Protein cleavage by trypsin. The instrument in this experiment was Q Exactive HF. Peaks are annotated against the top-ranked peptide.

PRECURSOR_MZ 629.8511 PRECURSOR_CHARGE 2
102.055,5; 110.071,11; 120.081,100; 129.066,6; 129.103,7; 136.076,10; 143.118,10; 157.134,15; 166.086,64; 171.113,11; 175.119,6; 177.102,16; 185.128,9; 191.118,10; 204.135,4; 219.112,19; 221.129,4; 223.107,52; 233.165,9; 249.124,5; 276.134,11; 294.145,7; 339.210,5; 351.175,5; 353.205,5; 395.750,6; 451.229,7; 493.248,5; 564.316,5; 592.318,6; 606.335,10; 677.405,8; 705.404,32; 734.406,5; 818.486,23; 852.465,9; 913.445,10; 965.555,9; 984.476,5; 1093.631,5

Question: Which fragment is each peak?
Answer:
y1	166.09
y2	223.11
y3	294.15
b2	171.11
b6	606.34
b7	705.40
b7²⁺	353.21
b8	818.49
b9	965.56
y3-H2O	276.13
a2	143.12
a7	677.41
internal-GA	129.07
internal-AI-CO	157.13
internal-AI	185.13
internal-FA-CO	191.12
internal-FA	219.11
internal-HNV	351.18
imm. H	110.07
imm. F	120.08

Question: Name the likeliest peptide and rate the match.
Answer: IGAIHNVIFAGF
How sure: 0.99

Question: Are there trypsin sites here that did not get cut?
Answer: None were missed.

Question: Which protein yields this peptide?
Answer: Acetyl-coenzyme A synthetase (ACSS1, A4FUC5), residues 174 to 185; the same sequence is also encoded elsewhere (other genes: 1).

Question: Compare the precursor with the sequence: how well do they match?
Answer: The m/z calculates to 629.8508, so the error is +0.5 ppm.

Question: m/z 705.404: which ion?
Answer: The peak at m/z 705.404 is assigned to b7, which represents the first 7 residues (IGAIHNV), charge 1+.